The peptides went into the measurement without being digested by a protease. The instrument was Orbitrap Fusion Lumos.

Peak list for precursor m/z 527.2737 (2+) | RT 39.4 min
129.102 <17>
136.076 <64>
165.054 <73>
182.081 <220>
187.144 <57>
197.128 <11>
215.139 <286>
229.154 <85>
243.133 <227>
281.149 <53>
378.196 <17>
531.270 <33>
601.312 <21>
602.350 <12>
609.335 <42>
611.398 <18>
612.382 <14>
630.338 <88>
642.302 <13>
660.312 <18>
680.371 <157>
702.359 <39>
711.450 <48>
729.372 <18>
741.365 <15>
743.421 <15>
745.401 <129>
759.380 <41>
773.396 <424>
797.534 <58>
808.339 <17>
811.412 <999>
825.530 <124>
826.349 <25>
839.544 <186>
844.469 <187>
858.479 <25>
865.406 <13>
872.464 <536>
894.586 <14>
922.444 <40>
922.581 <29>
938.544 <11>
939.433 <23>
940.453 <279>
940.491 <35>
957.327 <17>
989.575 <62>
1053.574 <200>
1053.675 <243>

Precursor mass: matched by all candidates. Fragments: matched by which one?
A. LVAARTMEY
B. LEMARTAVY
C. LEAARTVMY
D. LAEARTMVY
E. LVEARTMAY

Option B, LEMARTAVY. Totals of matched b and y ions: 5 for A, 11 for B, 5 for C, 5 for D and 3 for E.

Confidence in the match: 99%
Peak identities: 136.076 [immonium Y], 182.081 [y(1)], 215.139 [a(2)], 243.133 [b(2)], 281.149 [y(2)], 378.196 [b(7)-H2O++], 601.312 [b(5)], 609.335 [y(5)], 680.371 [y(6)], 702.359 [b(6)], 745.401 [a(7)], 773.396 [b(7)], 811.412 [y(7)], 844.469 [a(8)], 872.464 [b(8)], 922.444 [y(8)-H2O], 940.453 [y(8)]